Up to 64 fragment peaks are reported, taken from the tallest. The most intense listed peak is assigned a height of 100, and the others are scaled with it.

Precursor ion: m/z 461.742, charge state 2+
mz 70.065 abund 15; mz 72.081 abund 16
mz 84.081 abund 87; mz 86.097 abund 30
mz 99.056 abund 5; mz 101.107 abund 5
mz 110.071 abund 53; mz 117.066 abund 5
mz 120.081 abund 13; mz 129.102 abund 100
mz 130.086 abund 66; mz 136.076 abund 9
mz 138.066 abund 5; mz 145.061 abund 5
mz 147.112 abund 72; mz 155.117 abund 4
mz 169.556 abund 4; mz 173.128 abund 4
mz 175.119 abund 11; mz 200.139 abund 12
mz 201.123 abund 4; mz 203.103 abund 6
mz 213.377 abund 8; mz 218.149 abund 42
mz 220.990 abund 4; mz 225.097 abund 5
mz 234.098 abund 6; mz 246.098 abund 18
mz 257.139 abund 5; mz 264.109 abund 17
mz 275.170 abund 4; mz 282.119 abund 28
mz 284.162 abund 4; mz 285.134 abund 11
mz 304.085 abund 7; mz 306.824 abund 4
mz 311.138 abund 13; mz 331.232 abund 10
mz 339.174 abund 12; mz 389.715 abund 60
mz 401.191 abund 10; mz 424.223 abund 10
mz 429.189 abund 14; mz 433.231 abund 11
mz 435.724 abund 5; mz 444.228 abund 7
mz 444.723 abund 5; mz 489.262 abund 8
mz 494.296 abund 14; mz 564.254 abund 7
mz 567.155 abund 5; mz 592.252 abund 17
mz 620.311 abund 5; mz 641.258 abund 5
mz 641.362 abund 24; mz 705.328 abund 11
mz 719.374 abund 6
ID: GSHFYLAK
Probability: 99%
Other contenders: n/a
Elemental formula: C44H63N11O11
Monoisotopic mass: 921.4709 Da
Share of listed intensity explained: 81%
Order not shown by the fragments: none
Peak annotations: 84.08 = imm(K-NH3); 86.10 = imm(L/I); 101.11 = imm(K); 110.07 = imm(H); 117.07 = a2; 120.08 = imm(F); 129.10 = y1-H2O; 130.09 = y1-NH3; 136.08 = imm(Y); 145.06 = b2; 147.11 = y1; 200.14 = y2-H2O; 201.12 = y2-NH3; 218.15 = y2; 225.10 = internal SH; 257.14 = internal HF-CO; 264.11 = b3-H2O; 282.12 = b3; 285.13 = internal HF; 311.14 = internal FY; 331.23 = y3; 389.72 = y6++; 401.19 = a4; 424.22 = y7-H2O++; 429.19 = b4; 433.23 = y7++; 494.30 = y4; 564.25 = a5; 592.25 = b5; 641.36 = y5; 705.33 = b6

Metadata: The origin of the sample is Maribacter sp. MAR_2009_72. Recorded for this sample: strain: MAR_2009_72 (DSM 29384); material: cells; medium: HaHa_100V with 0.3 g/L casamino acids; treatment: galactose; dose: 2 g/L; time: harvest at OD600 0.25. Enzyme: trypsin. Instrument = Q Exactive HF; fragmentation = HCD.